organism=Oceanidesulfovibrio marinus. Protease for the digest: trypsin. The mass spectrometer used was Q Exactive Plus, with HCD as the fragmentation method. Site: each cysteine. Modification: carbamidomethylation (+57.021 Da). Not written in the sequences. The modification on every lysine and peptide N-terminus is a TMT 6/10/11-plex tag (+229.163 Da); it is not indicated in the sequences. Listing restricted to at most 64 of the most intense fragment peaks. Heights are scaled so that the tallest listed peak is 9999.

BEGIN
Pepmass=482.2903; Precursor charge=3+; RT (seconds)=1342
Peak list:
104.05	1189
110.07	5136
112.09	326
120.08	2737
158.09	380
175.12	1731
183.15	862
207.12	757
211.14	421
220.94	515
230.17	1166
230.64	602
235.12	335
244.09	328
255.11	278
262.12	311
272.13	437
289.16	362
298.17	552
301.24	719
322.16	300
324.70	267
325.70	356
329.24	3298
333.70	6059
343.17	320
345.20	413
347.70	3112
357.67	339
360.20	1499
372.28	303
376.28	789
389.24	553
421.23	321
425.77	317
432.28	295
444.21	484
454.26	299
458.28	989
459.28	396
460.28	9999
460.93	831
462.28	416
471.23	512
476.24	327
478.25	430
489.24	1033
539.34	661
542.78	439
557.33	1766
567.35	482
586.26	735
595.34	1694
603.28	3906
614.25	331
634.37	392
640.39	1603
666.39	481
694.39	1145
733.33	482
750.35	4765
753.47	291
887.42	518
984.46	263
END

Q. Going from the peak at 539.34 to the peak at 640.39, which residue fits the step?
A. The observed gap, 101.05, agrees with the residue mass of threonine (T), 101.05.

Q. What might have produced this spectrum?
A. {"VEHPLTYK": 0.99}

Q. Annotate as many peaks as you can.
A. 110.07: Imm-H, 230.17: whole tag, 298.17: b3++, 301.24: a1+, 329.24: b1+, 376.28: y1+, 425.77: y5++, 458.28: b2+, 539.34: y2+, 567.35: a3+, 595.34: b3+, 640.39: y3+, 753.47: y4+
Likely co-fragmented peptide: VMPHFNEANR/3 at m/z 481.92, with 175.12: y1+, 289.16: y2+, 360.20: y3+, 460.28: b2+, 489.24: y4+, 557.33: b3+, 603.28: y5+, 694.39: b4+, 750.35: y6+, 887.42: y7+, 984.46: y8+